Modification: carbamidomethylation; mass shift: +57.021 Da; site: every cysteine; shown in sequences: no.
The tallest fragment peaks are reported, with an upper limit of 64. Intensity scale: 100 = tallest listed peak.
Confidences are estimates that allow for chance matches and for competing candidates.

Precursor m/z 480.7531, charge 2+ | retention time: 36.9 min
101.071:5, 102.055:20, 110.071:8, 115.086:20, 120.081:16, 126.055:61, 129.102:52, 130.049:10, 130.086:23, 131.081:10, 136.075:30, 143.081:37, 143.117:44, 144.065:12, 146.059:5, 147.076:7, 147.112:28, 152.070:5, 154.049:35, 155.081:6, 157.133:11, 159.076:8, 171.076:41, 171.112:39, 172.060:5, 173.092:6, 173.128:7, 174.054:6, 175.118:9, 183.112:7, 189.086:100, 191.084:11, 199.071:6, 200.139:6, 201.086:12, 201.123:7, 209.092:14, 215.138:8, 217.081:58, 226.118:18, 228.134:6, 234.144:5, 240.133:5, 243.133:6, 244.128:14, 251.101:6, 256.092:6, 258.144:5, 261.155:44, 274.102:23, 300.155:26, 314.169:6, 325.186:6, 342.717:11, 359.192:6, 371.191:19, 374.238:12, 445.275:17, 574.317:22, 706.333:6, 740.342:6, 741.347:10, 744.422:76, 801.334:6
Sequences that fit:
1. SEGLEAINK [very strong]
Precursor error: -0.8 ppm | Share of listed intensity explained: 47% | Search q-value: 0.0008 | Protein: Eukaryotic translation initiation factor 2 subunit 1 (bma-eif-2alpha, A0A0H5S325) | Residues whose order the peaks leave open: S1-E2
Marked peaks:
ion	m/z
imm(E)	102.055
y1-H2O	129.102
y1-NH3	130.086
y1	147.112
a2	189.086
b2-H2O	199.071
b2	217.081
y2-NH3	244.128
b3-H2O	256.092
y2	261.155
b3	274.102
internal-EGL	300.155
internal-LEA	314.169
internal-GLEA	371.191
y3	374.238
y4	445.275
y5	574.317
y7	744.422

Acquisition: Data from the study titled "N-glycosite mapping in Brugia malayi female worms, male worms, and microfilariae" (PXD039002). In terms of species, the sample is from Brugia malayi. Conditions of this sample: material: microfilariae; time: microfilariae; treatment: PNGase F deglycosylation in 18O water; extract: total tryptic peptides (no enrichment). The sample was digested using trypsin. The instrument was Q Exactive, and the fragmentation method was HCD.